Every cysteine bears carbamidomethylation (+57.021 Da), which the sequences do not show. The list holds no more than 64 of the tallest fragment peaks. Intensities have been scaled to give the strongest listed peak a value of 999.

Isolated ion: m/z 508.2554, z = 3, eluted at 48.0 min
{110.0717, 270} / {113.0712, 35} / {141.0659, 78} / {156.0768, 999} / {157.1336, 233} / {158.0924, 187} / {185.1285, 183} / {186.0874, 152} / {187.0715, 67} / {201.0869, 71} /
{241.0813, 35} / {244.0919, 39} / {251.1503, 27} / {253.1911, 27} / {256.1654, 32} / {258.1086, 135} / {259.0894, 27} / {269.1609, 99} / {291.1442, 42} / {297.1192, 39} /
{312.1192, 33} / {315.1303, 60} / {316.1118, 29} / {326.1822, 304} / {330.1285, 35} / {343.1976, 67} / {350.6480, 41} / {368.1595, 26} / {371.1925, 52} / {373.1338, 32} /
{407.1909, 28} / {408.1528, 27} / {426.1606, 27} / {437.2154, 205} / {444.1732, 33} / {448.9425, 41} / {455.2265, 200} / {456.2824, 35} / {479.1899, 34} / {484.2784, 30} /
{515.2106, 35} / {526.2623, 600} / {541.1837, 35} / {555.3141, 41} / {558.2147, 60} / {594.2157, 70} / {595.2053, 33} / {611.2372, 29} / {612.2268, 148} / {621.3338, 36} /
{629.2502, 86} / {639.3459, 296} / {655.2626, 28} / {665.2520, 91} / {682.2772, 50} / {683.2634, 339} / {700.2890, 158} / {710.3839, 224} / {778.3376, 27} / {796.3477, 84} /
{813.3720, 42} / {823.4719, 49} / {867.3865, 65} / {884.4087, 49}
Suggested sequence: NAGGEEAALALAEGLH
Conf.: confident
Molecular formula: C64H103N19O24; Theoretical neutral mass: 1521.7423 Da; Error: +1.3 ppm; Backbone bonds with an ion: 11 of 15; Protein: Deoxyhypusine hydroxylase (DOHH, Q9BU89); Protein's organism: Homo sapiens
Peaks accounted for: 110.0717: imm. H, 156.0768: y1, 157.1336: AL-CO internal, 158.0924: a2, 185.1285: AL internal, 186.0874: b2, 187.0715: GE internal, 201.0869: EA internal, 244.0919: GGE internal, 251.1503: y2-H2O, 256.1654: AAL internal, 258.1086: AEG internal, 269.1609: y2, 312.1192: EEA-H2O internal, 315.1303: AGGE internal, 316.1118: GEE internal, 326.1822: y3, 330.1285: EEA internal, 371.1925: LAEG internal, 373.1338: GGEE internal, 437.2154: y4-H2O, 455.2265: y4, 526.2623: y5, 541.1837: b6-NH3, 558.2147: b6, 611.2372: b7-H2O, 612.2268: b7-NH3, 621.3338: y6-H2O, 629.2502: b7, 639.3459: y6, 682.2772: b8-H2O, 683.2634: b8-NH3, 700.2890: b8, 710.3839: y7, 796.3477: b9-NH3, 813.3720: b9, 823.4719: y8, 867.3865: b10-NH3, 884.4087: b10

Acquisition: This one is from Homo sapiens. Peptides were fragmented with HCD.